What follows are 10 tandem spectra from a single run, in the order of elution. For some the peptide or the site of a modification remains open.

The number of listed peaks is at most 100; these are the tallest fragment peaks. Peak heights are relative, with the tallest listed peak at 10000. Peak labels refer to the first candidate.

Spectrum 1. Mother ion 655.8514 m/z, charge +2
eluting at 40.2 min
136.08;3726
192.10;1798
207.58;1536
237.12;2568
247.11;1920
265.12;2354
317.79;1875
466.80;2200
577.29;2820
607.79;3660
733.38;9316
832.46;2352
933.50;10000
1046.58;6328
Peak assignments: 933.50 [y9], 733.38 [y7], 1046.58 [y10], 136.08 [immonium Y], 577.29 [y6], 237.12 [a2], 265.12 [b2], 832.46 [y8], 247.11 [b2-H2O]
Proposed peptides:
1. YTLTVK(fo)NASGTK - 40%

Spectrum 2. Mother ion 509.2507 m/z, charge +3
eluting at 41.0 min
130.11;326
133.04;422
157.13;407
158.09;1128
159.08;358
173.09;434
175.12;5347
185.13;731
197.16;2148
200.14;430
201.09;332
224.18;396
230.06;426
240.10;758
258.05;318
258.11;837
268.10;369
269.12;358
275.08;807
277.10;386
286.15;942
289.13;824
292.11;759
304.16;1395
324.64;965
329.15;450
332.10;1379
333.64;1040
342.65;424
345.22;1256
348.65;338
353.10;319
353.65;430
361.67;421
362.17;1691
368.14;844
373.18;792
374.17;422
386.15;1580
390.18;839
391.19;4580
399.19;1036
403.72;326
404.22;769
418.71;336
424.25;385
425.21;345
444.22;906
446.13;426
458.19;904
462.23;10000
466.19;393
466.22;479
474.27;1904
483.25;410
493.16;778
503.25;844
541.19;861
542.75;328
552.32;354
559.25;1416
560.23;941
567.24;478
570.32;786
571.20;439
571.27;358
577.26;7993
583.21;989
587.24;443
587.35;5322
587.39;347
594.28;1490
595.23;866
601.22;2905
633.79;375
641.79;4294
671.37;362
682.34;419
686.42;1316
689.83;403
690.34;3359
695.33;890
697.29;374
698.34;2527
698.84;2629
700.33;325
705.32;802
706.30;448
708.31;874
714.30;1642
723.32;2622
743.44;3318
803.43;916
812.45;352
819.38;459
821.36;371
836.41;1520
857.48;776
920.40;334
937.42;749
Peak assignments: 462.23 [y4], 577.26 [y5], 175.12 [y1], 391.19 [y3], 690.34 [y6], 723.32 [b6], 362.17 [b6(2+)], 836.41 [b7], 559.25 [y5-H2O], 304.16 [y2], 158.09 [y1-NH3], 286.15 [y2-H2O], 560.23 [y5-NH3], 803.43 [y7], 444.22 [y4-H2O], 695.33 [a6], 503.25 [p-H2O(3+)], 258.11 [int(EQ)], 289.13 [y5(2+)], 705.32 [b6-H2O], 373.18 [y3-H2O], 570.32 [b5], 240.10 [int(EQ-H2O)], 185.13 [int(IA)], 819.38 [b7-NH3], 329.15 [int(AEQ)], 706.30 [b6-NH3], 173.09 [int(AE-CO)], 353.65 [b6-NH3(2+)], 374.17 [y3-NH3], 157.13 [int(IA-CO)], 224.18 [b2-H2O], 424.25 [b4-H2O], 633.79 [y11-H2O(2+)], 159.08 [int(AS)], 552.32 [b5-H2O], 418.71 [b7(2+)], 201.09 [int(AE)]
Proposed peptides:
1. KIAEQELLDASER with an aluminium ion in place of three protons (+23.958 Da) (unlocalised) - 90%

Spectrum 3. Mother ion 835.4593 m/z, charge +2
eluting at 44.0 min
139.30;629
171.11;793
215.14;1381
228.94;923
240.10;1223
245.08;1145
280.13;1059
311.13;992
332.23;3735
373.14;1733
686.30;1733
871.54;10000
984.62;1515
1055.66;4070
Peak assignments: 871.54 [y7], 1055.66 [y9], 332.23 [y2], 373.14 [int(DEQ)], 686.30 [b6], 984.62 [y8], 215.14 [a2], 245.08 [int(ED)], 171.11 [int(IG)]
Proposed peptides:
1. IEDEQAIGIQLQK(cam)K - 35%

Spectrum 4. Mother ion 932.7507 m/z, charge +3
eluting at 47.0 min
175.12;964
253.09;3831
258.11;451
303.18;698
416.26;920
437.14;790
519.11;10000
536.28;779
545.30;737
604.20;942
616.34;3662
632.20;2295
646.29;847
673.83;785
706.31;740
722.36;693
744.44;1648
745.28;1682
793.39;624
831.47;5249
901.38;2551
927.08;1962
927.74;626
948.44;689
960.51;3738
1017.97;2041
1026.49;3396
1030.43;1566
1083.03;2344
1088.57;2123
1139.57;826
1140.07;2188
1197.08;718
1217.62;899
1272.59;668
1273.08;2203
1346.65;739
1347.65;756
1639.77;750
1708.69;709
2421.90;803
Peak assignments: 519.11 [b4], 831.47 [y7], 253.09 [b2], 960.51 [y8], 616.34 [y5], 1026.49 [y16(2+)], 901.38 [b7], 1083.03 [y17(2+)], 632.20 [b5], 1140.07 [y18(2+) M+1], 1088.57 [y9], 1017.97 [y16-NH3(2+)], 927.08 [p-NH3(3+)], 745.28 [b6], 744.44 [y6], 1030.43 [b8], 175.12 [y1], 604.20 [a5], 416.26 [y3], 1217.62 [y10], 1139.57 [y18(2+)], 673.83 [y11(2+)], 536.28 [y9-NH3(2+)], 1347.65 [y11 M+1], 1346.65 [y11], 545.30 [y4], 1197.08 [y19(2+)], 1708.69 [b13], 303.18 [y2], 948.44 [y15(2+)], 258.11 [int(EQ)]
Proposed peptides:
1. HDC(triox)DLLREQYEEEQESKAELQR - 90%
Explained intensity: 88% | Protein match: Myosin-2 (Myh2, G3UW82) | Location: 1345-1366

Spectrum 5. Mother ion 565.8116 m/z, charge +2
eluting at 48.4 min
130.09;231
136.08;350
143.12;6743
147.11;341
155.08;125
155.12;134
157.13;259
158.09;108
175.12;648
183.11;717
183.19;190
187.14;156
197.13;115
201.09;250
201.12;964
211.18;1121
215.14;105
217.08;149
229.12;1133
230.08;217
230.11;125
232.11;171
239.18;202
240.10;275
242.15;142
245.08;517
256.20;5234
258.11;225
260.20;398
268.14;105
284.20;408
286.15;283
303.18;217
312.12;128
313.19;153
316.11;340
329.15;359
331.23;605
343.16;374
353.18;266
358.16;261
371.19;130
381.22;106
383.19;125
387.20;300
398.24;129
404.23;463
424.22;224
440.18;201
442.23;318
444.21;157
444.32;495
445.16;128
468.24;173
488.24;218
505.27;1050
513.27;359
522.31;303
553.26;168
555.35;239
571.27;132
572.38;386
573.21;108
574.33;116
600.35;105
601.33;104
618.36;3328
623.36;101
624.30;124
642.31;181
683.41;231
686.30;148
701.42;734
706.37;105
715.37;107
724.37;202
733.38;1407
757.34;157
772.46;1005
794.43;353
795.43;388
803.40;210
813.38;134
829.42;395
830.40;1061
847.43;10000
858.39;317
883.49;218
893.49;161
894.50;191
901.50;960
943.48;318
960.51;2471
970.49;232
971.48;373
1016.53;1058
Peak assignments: 847.43 [y7], 143.12 [a1], 256.20 [a2], 618.36 [y5], 960.51 [y8], 733.38 [y6], 229.12 [int(DL)], 830.40 [y7-NH3], 505.27 [y4], 201.12 [int(DL-CO)], 175.12 [y1], 404.23 [y3], 284.20 [b2], 829.42 [y7-H2O], 343.16 [int(IND)], 513.27 [b4], 943.48 [y8-NH3], 387.20 [y3-NH3], 286.15 [y2-NH3], 424.22 [y7(2+)], 488.24 [y4-NH3], 230.08 [int(ND)], 303.18 [y2], 444.21 [int(NDLT)], 187.14 [int(LT-CO)], 398.24 [b3], 230.11 [int(TQ)], 197.13 [int(LT-H2O)], 158.09 [y1-NH3], 715.37 [y6-H2O], 215.14 [int(LT)], 600.35 [y5-H2O], 601.33 [y5-NH3]
Proposed peptides:
1. (cam)-LINDLTTQR - 85%
Explained intensity: 68% | Protein match: Myosin-2 (Myh2, G3UW82) | Location: 1276-1284

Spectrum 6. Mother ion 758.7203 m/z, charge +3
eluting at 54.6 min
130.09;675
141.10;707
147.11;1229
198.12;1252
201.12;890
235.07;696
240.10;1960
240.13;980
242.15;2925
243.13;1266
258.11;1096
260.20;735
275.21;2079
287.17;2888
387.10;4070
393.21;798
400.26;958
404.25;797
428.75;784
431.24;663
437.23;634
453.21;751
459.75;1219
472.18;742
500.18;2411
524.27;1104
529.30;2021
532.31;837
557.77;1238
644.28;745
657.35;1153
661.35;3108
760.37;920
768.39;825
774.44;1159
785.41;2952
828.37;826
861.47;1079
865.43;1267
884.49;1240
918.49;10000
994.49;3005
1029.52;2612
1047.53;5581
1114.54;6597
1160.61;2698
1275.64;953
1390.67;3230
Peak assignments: 918.49 [y8], 1114.54 [b9], 1047.53 [y9], 1390.67 [y12], 661.35 [y5], 994.49 [y17(2+)], 785.41 [b6], 287.17 [b2], 1160.61 [y10], 1029.52 [y9-H2O], 275.21 [y2], 529.30 [b4], 240.10 [int(EQ-H2O)], 243.13 [int(LE)], 884.49 [b7], 557.77 [b9(2+)], 147.11 [y1], 459.75 [y8(2+)], 774.44 [y6], 657.35 [b5], 524.27 [y9(2+)], 258.11 [int(EQ)], 861.47 [y7], 400.26 [b3], 1275.64 [y11], 201.12 [int(SL)], 532.31 [y4], 768.39 [b6-NH3], 393.21 [b6(2+)], 404.25 [y3], 130.09 [y1-NH3], 431.24 [y7(2+)]
Proposed peptides:
1. (cam)-TKLEQQVDDLEGSLEQEKK - 70%

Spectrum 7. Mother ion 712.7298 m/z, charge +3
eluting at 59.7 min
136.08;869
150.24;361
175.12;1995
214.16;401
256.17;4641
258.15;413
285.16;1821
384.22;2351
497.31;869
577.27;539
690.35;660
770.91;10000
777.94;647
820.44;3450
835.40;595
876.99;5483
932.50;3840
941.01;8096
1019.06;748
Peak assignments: 770.91 [y13(2+)], 941.01 [y16(2+)], 876.99 [y15(2+)], 256.17 [b2], 932.50 [y16-NH3(2+)], 820.44 [y14(2+)], 384.22 [b3], 175.12 [y1], 285.16 [int(K(fo)Q)], 497.31 [b4], 1019.06 [y17(2+)]
Proposed peptides:
1. VK(fo)QLVPVRDQSLQEELAR - 35%

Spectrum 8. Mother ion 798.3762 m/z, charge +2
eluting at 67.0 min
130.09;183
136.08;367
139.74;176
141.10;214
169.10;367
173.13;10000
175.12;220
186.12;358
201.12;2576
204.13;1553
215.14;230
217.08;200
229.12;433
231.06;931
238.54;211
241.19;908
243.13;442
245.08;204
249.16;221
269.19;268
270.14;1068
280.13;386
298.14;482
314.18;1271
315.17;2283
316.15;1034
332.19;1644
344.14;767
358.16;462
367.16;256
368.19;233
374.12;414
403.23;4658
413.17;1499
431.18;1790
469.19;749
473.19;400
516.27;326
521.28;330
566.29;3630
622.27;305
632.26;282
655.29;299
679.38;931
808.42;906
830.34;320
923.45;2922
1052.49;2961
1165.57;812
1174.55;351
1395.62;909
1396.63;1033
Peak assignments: no assignments
Proposed peptides: unknown

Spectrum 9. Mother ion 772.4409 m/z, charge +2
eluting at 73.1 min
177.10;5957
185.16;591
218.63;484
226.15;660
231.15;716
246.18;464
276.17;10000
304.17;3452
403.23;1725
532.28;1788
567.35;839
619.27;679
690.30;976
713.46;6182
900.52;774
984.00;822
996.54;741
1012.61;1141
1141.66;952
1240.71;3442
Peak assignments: 276.17 [a2], 713.46 [y6], 177.10 [a1], 304.17 [b2], 1240.71 [y11], 532.28 [b4], 403.23 [b3], 1012.61 [y9], 1141.66 [y10], 567.35 [int(PKLEV)], 226.15 [int(PK)], 246.18 [y2]
Proposed peptides:
1. (cam)-FVVELADPKLEVK - 40%

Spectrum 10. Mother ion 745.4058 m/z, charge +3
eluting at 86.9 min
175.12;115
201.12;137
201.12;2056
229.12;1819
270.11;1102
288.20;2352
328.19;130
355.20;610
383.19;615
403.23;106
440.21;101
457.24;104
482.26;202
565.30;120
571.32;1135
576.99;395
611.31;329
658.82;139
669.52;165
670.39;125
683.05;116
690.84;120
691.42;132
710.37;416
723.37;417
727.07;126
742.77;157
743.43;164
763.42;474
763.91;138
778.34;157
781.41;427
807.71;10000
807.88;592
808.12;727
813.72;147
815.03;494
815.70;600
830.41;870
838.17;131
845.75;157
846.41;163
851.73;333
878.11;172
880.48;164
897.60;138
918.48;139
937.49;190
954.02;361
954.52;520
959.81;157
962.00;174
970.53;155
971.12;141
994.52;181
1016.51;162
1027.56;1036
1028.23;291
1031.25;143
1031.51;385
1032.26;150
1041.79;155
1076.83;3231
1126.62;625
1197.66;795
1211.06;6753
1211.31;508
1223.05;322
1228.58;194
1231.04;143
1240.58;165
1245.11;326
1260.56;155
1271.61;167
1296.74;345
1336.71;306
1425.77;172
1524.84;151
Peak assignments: 288.20 [y2], 201.12 [a2], 229.12 [b2], 571.32 [y5], 270.11 [int(PGD)], 1027.56 [y9], 1197.66 [y11], 1126.62 [y10], 383.19 [int(PGDI)], 954.52 [y18(2+) M+1], 710.37 [b7], 954.02 [y18(2+)], 1296.74 [y12], 611.31 [int(PGDIVE)], 482.26 [b5], 1425.77 [y13], 970.53 [y8], 1524.84 [y14], 328.19 [b3], 670.39 [y6], 175.12 [y1], 403.23 [y3], 457.24 [y4-NH3]
Proposed peptides:
1. DIVPGDIVEVAVGDK(cam)VPADIR - 30%
2. DIVPGDIVEVAVGD(cam)KVPADIR - 20%
3. DIVPGDIVEVAVGD(cam)KVPADLR - 20%

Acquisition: Sample origin: Mus musculus. Recorded for this sample: material: soleus muscle fiber sarcoplasm, laser-microdissected; extract: tryptic digest. Enzyme: trypsin. The spectra were recorded on Q Exactive.